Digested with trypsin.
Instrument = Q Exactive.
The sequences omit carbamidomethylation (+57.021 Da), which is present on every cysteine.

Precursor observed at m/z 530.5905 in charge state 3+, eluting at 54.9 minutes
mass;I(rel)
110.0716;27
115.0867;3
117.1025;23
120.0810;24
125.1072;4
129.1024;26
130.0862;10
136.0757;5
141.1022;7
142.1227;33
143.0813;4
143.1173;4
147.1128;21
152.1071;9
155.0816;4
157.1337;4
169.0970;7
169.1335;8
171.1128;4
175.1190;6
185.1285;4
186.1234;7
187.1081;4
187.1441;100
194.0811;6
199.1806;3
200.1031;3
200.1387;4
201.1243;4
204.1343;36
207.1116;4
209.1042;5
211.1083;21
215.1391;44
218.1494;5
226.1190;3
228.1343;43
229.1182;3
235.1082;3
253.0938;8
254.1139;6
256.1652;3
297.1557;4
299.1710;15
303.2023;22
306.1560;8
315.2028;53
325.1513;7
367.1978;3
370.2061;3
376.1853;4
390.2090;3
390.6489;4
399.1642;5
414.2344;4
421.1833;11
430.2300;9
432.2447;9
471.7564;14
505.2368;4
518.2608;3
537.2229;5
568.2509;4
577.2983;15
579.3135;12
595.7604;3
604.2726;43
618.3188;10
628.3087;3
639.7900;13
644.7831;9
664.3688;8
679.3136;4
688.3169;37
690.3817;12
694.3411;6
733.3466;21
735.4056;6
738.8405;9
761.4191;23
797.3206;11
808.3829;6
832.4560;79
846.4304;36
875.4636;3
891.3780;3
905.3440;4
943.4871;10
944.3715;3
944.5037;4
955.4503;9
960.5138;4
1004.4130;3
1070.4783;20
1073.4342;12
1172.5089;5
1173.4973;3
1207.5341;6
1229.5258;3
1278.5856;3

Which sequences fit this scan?
  ITPAHDFNDFEVGK (very high, 99%)

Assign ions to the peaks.
147.1128	y1
204.1343	y2
303.2023	y3
152.1071	y3 2+
432.2447	y4
579.3135	y5
694.3411	y6
808.3829	y7
955.4503	y8
1070.4783	y9
1207.5341	y10
604.2726	y10 2+
1278.5856	y11
639.7900	y11 2+
688.3169	y12 2+
738.8405	y13 2+
215.1391	b2
129.1024	y1-H2O
130.0862	y1-NH3
186.1234	y2-H2O
187.1081	y2-NH3
414.2344	y4-H2O
595.7604	y10-NH3 2+
679.3136	y12-H2O 2+
187.1441	a2
306.1560	PAH internal
376.1853	FEV internal
421.1833	PAHD internal
568.2509	PAHDF internal
110.0716	immonium H
120.0810	immonium F

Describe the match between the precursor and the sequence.
Computed m/z 530.5913, giving -1.6 ppm error.

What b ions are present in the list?
b2.